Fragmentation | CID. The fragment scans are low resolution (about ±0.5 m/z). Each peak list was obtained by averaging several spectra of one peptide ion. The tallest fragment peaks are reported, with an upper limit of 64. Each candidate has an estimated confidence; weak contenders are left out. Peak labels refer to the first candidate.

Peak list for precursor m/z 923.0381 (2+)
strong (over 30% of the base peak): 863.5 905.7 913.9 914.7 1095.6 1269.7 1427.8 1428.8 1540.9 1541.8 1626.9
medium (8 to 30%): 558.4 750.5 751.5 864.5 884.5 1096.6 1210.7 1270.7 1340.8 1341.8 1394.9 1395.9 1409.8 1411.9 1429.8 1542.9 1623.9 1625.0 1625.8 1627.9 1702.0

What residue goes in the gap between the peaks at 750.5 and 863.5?
Gap: 113.0 | Match: leucine or isoleucine (L/I) | Residue mass: 113.1

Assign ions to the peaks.
y4 = 750.5, y5 +L = 863.5, y9 = 1269.7, y10 +A = 1340.8, y11 +S = 1427.8, b8 = 1095.6, b11 +NAN = 1394.9, y11-H2O = 1409.8, b3-H2O = 558.4, precursor-H2O 2+ = 913.9, y4 isotope = 751.5, y5 isotope = 864.5, b8 isotope = 1096.6, y9 isotope = 1270.7, y10 isotope = 1341.8, b11 isotope = 1395.9, y11 isotope = 1428.8

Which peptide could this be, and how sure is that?
[+304.2054]-ISAGSYVLNANK[+304.2054]
Estimated probability: 99%